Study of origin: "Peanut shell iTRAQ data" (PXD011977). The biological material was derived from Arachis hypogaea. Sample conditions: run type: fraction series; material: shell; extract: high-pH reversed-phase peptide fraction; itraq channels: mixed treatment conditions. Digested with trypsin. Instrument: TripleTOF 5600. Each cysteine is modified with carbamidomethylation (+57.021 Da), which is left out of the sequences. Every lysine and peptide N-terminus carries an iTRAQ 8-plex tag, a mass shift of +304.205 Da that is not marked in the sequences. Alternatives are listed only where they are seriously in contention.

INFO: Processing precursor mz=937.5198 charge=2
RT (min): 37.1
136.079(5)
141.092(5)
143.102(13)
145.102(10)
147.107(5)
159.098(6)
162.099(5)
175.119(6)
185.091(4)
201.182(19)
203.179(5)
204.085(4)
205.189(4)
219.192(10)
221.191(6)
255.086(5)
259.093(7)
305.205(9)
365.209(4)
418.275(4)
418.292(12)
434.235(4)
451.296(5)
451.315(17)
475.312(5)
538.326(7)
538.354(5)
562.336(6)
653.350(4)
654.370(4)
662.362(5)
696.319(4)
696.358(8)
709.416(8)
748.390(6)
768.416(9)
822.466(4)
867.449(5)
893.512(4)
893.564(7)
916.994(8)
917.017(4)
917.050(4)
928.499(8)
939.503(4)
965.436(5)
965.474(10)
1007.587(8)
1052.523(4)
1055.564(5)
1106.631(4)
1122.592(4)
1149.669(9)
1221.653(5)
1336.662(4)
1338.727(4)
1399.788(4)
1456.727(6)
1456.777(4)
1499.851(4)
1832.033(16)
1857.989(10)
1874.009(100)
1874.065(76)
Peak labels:
- b1, 418.29
- y1, 451.32
- b2, 475.31
- y2, 538.35
- b4, 709.42
- y4, 768.42
- b7, 1007.59
- b8, 1106.63
- y11, 1456.78
Candidate peptides:
#1 LGSFLANVDDSK (0.90)
Modifications: only the fixed ones; Elemental formula: C69[13C]14H136N20[15N]2O26; Calculated mass: 1873.0407 Da; Precursor mass error: -8.3 ppm; Matched intensity: 13%; Bond coverage: 7 of 11; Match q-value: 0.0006; Observed mass: 1873.025 Da; Order not shown by the fragments: S3-F4, L5-N7